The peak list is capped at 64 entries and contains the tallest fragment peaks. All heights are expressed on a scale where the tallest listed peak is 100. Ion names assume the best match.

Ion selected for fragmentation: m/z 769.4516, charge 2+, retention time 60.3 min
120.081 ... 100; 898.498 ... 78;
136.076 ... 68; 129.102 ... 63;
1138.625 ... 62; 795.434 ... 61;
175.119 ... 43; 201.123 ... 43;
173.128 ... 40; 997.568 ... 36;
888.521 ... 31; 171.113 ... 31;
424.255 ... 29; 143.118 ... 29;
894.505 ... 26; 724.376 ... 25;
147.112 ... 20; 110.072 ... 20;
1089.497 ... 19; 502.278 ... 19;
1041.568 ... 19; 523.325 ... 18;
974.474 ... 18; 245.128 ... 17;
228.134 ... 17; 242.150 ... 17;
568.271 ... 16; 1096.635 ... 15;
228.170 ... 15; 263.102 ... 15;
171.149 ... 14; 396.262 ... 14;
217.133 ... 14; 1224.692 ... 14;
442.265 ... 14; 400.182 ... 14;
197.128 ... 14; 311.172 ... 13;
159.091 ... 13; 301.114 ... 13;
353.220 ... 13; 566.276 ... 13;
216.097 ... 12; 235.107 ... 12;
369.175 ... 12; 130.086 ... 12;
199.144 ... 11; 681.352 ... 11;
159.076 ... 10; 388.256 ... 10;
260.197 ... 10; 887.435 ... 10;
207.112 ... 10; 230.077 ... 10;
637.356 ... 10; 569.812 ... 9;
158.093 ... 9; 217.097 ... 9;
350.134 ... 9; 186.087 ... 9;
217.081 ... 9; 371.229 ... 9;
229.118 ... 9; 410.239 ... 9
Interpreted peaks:
147.11 → y1
388.26 → y4
898.50 → y9
997.57 → y10
1096.64 → y11
1224.69 → y13
201.12 → b2
371.23 → b4
442.27 → b5
129.10 → y1-H2O
130.09 → y1-NH3
353.22 → b4-H2O
424.26 → b5-H2O
523.33 → b6-H2O
173.13 → a2
228.13 → internal GAV
242.15 → internal LGA
369.18 → internal PVD[Carbamidomethyl]
568.27 → internal PVD[Carbamidomethyl]AAG
Best match: SLLGAVVPVD[Carbamidomethyl]AAGIAK
Conf.: fair, 65%

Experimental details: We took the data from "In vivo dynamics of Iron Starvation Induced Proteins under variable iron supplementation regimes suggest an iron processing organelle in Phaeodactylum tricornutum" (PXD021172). Biological source: Phaeodactylum tricornutum. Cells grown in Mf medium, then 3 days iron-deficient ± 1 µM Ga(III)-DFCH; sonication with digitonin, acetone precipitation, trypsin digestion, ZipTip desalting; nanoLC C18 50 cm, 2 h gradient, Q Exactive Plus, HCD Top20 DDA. The sample: material: cells. Digestion enzyme: trypsin. The peptides were measured on Q Exactive Plus.